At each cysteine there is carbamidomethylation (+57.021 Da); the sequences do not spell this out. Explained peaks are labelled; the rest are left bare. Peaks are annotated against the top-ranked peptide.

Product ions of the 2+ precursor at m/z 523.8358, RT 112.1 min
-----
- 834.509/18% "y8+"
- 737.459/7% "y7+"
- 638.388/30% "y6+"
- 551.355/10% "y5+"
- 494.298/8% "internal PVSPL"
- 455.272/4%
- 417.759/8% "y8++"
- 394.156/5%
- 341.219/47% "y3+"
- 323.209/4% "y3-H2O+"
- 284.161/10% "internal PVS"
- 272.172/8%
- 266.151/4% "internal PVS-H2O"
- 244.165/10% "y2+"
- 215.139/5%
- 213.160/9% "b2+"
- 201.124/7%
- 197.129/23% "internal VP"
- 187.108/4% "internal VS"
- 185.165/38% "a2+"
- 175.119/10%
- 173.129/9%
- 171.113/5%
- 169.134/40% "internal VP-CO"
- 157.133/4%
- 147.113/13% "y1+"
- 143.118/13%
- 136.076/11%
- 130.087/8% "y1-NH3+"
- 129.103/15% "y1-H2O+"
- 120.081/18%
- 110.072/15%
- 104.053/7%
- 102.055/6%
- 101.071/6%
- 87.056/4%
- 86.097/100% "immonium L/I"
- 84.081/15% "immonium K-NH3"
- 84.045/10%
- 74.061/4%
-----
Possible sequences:
  LVPVSPLPPK (99%)
Chemical formula: C51H87N11O12 | Calculated mass: 1045.6536 Da | Error: +3.3 ppm | Share of listed intensity explained: 74% | Backbone bonds with an ion: 7 of 9 | Species: Homo sapiens

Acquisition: The origin of the sample is Homo sapiens. Experimental condition: material: cell line; strain: OVCAR3. The proteins had been digested by trypsin. Dissociation method: HCD.